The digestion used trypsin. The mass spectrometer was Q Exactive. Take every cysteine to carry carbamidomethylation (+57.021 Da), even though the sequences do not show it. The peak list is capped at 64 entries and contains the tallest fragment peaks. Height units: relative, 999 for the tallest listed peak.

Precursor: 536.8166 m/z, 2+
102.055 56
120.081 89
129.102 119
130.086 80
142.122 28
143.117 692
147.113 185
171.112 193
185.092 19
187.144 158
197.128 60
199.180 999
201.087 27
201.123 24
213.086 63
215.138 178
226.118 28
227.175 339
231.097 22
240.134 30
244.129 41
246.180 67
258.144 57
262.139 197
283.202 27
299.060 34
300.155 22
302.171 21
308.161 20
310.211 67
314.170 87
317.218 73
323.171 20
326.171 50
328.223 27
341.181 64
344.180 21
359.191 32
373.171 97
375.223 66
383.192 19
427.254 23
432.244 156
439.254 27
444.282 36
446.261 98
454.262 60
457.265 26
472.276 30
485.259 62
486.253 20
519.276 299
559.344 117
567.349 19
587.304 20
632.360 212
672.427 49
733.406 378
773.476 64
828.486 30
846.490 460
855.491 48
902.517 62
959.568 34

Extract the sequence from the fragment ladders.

With m/z 536.8166 and charge 2+, the precursor has a neutral mass of 1071.619 Da.

Starting from water plus a proton (19.018), the y series reads from the C-terminus:
y1 147.113: +128.095 = K
y2 246.180: +99.067 = V
y3 317.218: +71.038 = A
y4 446.261: +129.043 = E
y5 559.344: +113.083 = L/I
y6 672.427: +113.083 = L/I
y7 773.476: +101.049 = T
y8 902.517: +129.041 = E
End of the y ladder to MH+: 170.11 = tentatively A + V, or G + L/I, order unknown

b-ion series, N-terminus onward, starting at 1.007 (a proton):
b2 171.112: +170.105 = tentatively A + V, or G + L/I, order unknown
b3 300.155: +129.043 = E

That gives [gap 170.105]ETLLEAVK; these steps do not settle the rest. Leu and Ile weigh the same, so both are written L.

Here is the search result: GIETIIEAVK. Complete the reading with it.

GI accounts for the 170.105 gap (calc. 170.106).
The whole peptide comes to 1071.618 Da, against 1071.619 measured.

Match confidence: very high, 99%
Peak assignments: 147.113 = y1, 246.180 = y2, 317.218 = y3, 446.261 = y4, 559.344 = y5, 672.427 = y6, 773.476 = y7, 902.517 = y8, 171.112 = b2, 300.155 = b3, 129.102 = y1-H2O, 130.086 = y1-NH3, 383.192 = b4-H2O, 143.117 = a2, 310.211 = internal TII-H2O, 314.170 = internal IEA, 326.171 = internal IET-H2O, 328.223 = internal TII, 344.180 = internal IET, 427.254 = internal IIEA, 457.265 = internal IETI, 102.055 = imm. E
Probable second peptide in the scan: LIITLSGLDK, 2+, precursor 536.83. Ions: 227.175 = b2, 262.139 = y2, 375.223 = y3, 432.244 = y4, 519.276 = y5, 632.360 = y6, 733.406 = y7, 846.490 = y8, 959.568 = y9